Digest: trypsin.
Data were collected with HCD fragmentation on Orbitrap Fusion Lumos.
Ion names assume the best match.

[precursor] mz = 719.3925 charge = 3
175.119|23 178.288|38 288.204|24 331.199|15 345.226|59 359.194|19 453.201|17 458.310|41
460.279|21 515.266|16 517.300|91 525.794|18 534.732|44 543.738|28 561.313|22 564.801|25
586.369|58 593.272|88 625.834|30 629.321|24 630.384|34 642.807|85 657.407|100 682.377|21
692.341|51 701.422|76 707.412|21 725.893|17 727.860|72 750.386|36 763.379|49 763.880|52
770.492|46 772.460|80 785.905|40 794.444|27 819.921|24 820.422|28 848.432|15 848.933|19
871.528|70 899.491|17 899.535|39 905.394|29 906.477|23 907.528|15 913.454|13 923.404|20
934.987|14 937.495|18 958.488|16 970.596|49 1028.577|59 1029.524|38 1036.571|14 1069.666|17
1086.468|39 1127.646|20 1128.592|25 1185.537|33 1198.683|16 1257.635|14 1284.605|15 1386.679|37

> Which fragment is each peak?
175.119 -> y1; 288.204 -> y2; 345.226 -> y3; 458.310 -> y4; 586.369 -> y5; 657.407 -> y6; 770.492 -> y7; 899.535 -> y8; 1028.577 -> y9; 1127.646 -> y10; 1198.683 -> y11; 899.491 -> y18²⁺; 359.194 -> b4; 958.488 -> b11; 1029.524 -> b12; 1128.592 -> b13; 1257.635 -> b14; 1386.679 -> b15; 331.199 -> a4

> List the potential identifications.
STGIGGPSTSIAVEELAQLGIR (99%)

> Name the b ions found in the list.
b4, b11, b12, b13, b14 and b15.

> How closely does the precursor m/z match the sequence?
The m/z should be 719.3901 in theory, so the error is +3.3 ppm.

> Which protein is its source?
Uridine phosphorylase (udp, P12758), residues 66 to 87.

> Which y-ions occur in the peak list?
y1, y2, y3, y4, y5, y6, y7, y8, y9, y10, y11 and y18.